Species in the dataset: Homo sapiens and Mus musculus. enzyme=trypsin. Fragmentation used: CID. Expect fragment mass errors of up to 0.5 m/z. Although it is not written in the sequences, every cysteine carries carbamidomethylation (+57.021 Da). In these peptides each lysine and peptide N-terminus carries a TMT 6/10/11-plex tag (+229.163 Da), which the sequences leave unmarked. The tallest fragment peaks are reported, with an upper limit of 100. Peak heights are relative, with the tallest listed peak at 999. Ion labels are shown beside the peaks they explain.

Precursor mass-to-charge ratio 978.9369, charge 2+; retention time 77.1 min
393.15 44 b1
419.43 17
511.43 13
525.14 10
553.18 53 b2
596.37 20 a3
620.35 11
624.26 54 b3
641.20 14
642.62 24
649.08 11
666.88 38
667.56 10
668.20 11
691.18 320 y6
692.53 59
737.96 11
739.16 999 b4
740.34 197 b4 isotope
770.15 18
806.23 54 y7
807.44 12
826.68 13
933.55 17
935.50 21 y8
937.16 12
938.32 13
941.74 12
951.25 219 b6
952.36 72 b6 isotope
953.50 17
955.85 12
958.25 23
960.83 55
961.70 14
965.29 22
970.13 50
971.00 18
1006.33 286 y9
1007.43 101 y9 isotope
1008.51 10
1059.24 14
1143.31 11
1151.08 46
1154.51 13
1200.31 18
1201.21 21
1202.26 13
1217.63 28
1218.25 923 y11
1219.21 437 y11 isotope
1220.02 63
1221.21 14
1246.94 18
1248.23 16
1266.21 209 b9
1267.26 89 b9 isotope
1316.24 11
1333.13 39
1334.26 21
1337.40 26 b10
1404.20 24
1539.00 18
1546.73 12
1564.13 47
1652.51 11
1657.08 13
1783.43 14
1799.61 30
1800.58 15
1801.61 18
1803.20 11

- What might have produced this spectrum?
  #1 YCADPDAEDASNIMR (confidence 0.99)

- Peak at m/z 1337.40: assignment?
  At m/z 1337.40 the ion is b10, which denotes the first 10 residues (YCADPDAEDA), charge 1+.

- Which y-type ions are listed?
  y6, y7, y8, y9 and y11.